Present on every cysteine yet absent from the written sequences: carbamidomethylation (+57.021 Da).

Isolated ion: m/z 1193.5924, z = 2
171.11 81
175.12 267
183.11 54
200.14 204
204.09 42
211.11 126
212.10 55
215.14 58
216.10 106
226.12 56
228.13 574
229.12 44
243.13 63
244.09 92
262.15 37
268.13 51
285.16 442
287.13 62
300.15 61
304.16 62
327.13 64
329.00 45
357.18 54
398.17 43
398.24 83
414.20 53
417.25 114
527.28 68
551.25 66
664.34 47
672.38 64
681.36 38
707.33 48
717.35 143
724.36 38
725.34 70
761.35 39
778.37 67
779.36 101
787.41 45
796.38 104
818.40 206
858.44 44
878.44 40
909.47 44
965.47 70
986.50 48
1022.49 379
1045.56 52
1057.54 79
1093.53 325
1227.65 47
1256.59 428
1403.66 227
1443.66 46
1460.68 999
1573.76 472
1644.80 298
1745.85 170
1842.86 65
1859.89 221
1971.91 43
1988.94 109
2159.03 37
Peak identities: 175.12 = y1 +R; 304.16 = y2 +E; 417.25 = y3 +L; 717.35 = y6 +GNE; 818.40 = y7 +T; 965.47 = y8 +F; 1022.49 = y9 +G; 1093.53 = y10 +A; 1256.59 = y11 +Y; 1403.66 = y12 +F; 1460.68 = y13 +G; 1573.76 = y14 +L; 1644.80 = y15 +A; 1745.85 = y16 +T; 1859.89 = y17 +N; 1988.94 = y18 +E; 2159.03 = y20 +GL; 228.13 = b2 +NL; 285.16 = b3 +G; 398.24 = b4 +L; 527.28 = b5 +E; 287.13 = y2-NH3; 1443.66 = y13-NH3; 778.37 = y14-H2O++; 1842.86 = y17-NH3; 1971.91 = y18-NH3; 211.11 = b2-NH3; 268.13 = b3-NH3; 724.36 = b7-H2O; 725.34 = b7-NH3; 796.38 = b8-NH3; 909.47 = b9-NH3; 200.14 = a2; 171.11 = internal LG; 215.14 = internal LE-CO; 216.10 = internal NT; 243.13 = internal LE; 244.09 = internal EN; 300.15 = internal GLE; 357.18 = internal LEN; 414.20 = internal GLEN
Likeliest peptide: NLGLENTALGFYAGFTGNELER
ID confidence: 0.99
Molecular formula: C106H160N28O35
Monoisotopic mass: 2385.1601 Da
Mass error: +4.3 ppm
Share of listed intensity explained: 86%
Bonds covered: 18 of 21
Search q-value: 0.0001
Stretches of unproven order: N1-L2, G17-E19

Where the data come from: Derived from Roseburia intestinalis L1-82. Experimental condition: strain: L1-82; genome: PRJNA30005; medium: YCFA with 0.5% glucose; time: mid-exponential phase. The peptides come from proteins digested with trypsin. Instrument: Q Exactive (fragmentation by HCD).